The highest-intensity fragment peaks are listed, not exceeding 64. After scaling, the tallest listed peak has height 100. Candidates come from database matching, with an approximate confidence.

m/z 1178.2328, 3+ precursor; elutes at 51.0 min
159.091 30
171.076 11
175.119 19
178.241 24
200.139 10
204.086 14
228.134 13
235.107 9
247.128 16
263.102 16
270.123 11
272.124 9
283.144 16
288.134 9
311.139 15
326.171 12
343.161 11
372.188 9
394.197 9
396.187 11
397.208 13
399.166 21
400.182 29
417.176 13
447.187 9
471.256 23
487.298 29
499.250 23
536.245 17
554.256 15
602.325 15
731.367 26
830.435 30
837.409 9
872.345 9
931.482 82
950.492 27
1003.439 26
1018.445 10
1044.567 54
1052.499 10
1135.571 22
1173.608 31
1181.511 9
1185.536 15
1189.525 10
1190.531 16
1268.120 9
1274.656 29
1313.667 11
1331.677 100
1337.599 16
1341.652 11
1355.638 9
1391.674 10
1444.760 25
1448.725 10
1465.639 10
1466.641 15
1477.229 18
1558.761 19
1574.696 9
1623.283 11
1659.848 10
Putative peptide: WTEYGLTFTEKWN(deam)TDNTLGTEITVEDQLAR (likely, 80%); else WTEYGLTFTEKWNTDN(deam)TLGTEITVEDQLAR (long shot, 10%)
Same sequence; the site is what is uncertain.
Protein match: Non-selective voltage-gated ion channel VDAC1 (VDAC1, P21796)
Position in protein: 64-93
Taxon: Homo sapiens
Observed mass: 3531.677 Da
Interpreted peaks for the first candidate:
159.091 30 immonium W
171.076 11 unknown
175.119 19 y1
178.241 24 unknown
200.139 10 unknown
204.086 14 unknown
228.134 13 unknown
235.107 9 unknown
247.128 16 unknown
263.102 16 unknown
270.123 11 b2-H2O
272.124 9 unknown
283.144 16 unknown
288.134 9 b2
311.139 15 unknown
326.171 12 unknown
343.161 11 unknown
372.188 9 unknown
394.197 9 unknown
396.187 11 unknown
397.208 13 unknown
399.166 21 b3-H2O
400.182 29 unknown
417.176 13 b3
447.187 9 unknown
471.256 23 unknown
487.298 29 y4
499.250 23 unknown
536.245 17 unknown
554.256 15 unknown
602.325 15 y5
731.367 26 y6
830.435 30 y7
837.409 9 unknown
872.345 9 unknown
931.482 82 y8
950.492 27 unknown
1003.439 26 unknown
1018.445 10 unknown
1044.567 54 y9
1052.499 10 unknown
1135.571 22 unknown
1173.608 31 y10
1181.511 9 unknown
1185.536 15 unknown
1189.525 10 unknown
1190.531 16 unknown
1268.120 9 y22 2+
1274.656 29 y11
1313.667 11 y12-H2O
1331.677 100 y12
1337.599 16 unknown
1341.652 11 y23 2+
1355.638 9 unknown
1391.674 10 unknown
1444.760 25 y13
1448.725 10 unknown
1465.639 10 unknown
1466.641 15 unknown
1477.229 18 y26 2+
1558.761 19 y27 2+
1574.696 9 unknown
1623.283 11 y28 2+
1659.848 10 y15

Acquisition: Origin (species): Homo sapiens. Sample details: material: post mortem brain cortex. Digestion of the proteins employed trypsin. Acquisition details: instrument Orbitrap Fusion Lumos, fragmentation HCD.